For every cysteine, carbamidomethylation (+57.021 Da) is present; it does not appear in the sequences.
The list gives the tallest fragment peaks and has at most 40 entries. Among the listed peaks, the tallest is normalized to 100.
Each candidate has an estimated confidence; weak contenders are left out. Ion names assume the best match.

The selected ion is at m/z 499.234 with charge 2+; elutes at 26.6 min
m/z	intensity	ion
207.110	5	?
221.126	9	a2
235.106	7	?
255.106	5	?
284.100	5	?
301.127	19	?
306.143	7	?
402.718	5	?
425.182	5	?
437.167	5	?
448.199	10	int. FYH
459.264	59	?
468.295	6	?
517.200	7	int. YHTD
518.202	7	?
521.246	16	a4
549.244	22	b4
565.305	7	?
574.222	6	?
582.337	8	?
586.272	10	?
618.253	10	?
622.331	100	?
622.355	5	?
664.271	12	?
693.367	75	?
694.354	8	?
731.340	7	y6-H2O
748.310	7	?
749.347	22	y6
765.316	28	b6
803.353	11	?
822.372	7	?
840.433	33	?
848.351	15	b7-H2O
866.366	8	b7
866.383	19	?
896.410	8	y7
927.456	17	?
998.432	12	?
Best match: TFYHTDTL (0.98)
Modified residues: none
Chemical formula: C46H64N10O15
Matched intensity: 24%
Cleavages seen: 5 of 7
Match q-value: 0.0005
Protein: D-xylonolactone lactonase (xylC, Q9A9Z1)
Residues the ladder does not order: Y3-H4, T5-D6

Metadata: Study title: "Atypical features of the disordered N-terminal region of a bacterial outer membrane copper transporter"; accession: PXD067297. The sample originates from Caulobacter vibrioides NA1000. Sample conditions: strain: NA1000; medium: PYE. The enzyme used for digestion was trypsin. Instrument | timsTOF Pro.